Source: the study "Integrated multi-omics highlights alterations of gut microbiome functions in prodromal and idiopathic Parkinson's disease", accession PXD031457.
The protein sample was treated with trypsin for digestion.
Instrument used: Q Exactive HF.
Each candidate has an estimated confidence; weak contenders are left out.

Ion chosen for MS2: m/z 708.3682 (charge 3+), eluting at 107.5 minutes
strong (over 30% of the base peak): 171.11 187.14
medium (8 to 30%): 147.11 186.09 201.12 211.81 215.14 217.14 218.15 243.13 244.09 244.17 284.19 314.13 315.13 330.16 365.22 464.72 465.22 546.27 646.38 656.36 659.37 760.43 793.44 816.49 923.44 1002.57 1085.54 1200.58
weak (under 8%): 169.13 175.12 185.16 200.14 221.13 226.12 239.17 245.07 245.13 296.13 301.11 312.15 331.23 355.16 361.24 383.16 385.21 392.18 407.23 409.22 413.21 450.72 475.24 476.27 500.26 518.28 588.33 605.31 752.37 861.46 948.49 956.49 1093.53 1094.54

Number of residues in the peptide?
20 residues in total.

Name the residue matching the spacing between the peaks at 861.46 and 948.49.
The residue mass of serine (S) is 87.03, which matches the gap of 87.03.

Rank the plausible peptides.
IGLLYDIGQDSSTTAIQEAK, 0.99

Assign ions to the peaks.
y(1) at 147.11 | b(2) at 171.11 | y(2)-H2O at 200.14 | y(2)-NH3 at 201.12 | y(2) at 218.15 | b(3) at 284.19 | internal-GQD at 301.11 | y(3)-NH3 at 330.16 | internal-LYD at 392.18 | y(4) at 475.24 | y(5) at 588.33 | y(6) at 659.37 | y(7) at 760.43 | y(8) at 861.46 | y(9) at 948.49 | b(9)-NH3 at 956.49